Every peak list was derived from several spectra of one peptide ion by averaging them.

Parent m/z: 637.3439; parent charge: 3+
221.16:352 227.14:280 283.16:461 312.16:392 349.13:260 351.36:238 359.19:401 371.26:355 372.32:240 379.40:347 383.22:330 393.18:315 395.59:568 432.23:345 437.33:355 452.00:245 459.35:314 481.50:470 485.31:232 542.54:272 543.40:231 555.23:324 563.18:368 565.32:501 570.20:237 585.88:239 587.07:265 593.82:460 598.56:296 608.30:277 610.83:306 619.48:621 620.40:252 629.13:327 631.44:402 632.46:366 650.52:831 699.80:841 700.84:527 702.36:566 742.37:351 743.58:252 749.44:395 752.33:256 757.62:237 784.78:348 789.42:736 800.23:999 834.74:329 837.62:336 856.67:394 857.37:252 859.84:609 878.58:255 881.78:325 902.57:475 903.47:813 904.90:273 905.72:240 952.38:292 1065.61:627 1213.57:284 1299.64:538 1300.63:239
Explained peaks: 437.33 (y3 +VYR), 565.32 (y4 +Q), 702.36 (y5 +H), 789.42 (y6 +S), 902.57 (y7 +L), 452.00 (y7^2), 1065.61 (y8 +Y), 1299.64 (y10 +SF), 650.52 (y10^2), 699.80 (y11^2 +V), 749.44 (y12^2 +V), 800.23 (y13^2 +T), 856.67 (y14^2 +L), 904.90 (y15^2 +P), 312.16 (b3 +TPL), 631.44 (precursor-H2O^3), 1300.63 (y10 13C)
ID: TPLTVVSFYLSHQVYR (high)
Elemental formula: C90H136N22O24 | Monoisotopic mass: 1909.0098 Da | Cleavages seen: 12 of 15 | Protein: Periplasmic protein TorT (torT, P38683) | Location: 248-263 | Organism: Escherichia coli

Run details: Material from Escherichia coli was analysed. The fragments were produced by HCD. Expect fragment mass errors of up to 0.5 m/z.